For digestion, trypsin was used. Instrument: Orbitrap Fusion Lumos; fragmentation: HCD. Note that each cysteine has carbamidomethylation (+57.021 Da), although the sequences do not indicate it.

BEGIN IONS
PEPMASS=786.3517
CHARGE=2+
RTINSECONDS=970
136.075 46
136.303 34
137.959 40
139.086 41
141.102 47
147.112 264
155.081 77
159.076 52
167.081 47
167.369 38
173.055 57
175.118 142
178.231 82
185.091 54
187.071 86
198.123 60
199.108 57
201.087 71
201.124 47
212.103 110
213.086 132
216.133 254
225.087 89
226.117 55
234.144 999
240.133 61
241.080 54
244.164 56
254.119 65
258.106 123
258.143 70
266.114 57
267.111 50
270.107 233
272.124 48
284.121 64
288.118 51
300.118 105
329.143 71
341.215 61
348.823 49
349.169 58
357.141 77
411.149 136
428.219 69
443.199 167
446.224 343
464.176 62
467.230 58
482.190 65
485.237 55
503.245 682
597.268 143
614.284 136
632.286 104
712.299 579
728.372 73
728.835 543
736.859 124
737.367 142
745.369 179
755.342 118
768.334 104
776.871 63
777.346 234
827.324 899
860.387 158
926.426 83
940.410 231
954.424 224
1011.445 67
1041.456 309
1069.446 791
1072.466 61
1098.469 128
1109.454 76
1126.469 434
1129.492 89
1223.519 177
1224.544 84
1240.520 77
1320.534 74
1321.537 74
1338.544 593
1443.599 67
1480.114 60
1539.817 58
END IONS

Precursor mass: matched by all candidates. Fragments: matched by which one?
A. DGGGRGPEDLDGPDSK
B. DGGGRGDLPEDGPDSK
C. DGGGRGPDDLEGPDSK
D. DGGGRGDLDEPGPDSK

Candidate C. A count of matched b and y ions gives 16 for A, 15 for B, 21 for C and 14 for D.

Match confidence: 99%
Annotated peaks: 147.112 y1, 155.081 internal-GP, 159.076 internal-EG-CO, 173.055 b2, 185.091 internal-PD-CO, 187.071 internal-EG, 213.086 internal-PD, 216.133 y2-H2O, 234.144 y2, 266.114 internal-EGP-H2O, 270.107 internal-GPD, 284.121 internal-EGP, 300.118 internal-PDS, 349.169 y3, 357.141 internal-GPDS, 428.219 y4-H2O, 443.199 b5, 446.224 y4, 485.237 y5-H2O, 503.245 y5, 597.268 b7, 614.284 y6-H2O, 632.286 y6, 712.299 b8, 728.835 y15^2+, 745.369 y7, 777.346 parent-H2O^2+, 827.324 b9, 860.387 y8, 940.410 b10, 1041.456 a11, 1069.446 b11, 1072.466 y10, 1098.469 a12, 1109.454 b12-NH3, 1126.469 b12, 1129.492 y11, 1223.519 b13, 1320.534 b14-H2O, 1321.537 b14-NH3, 1338.544 b14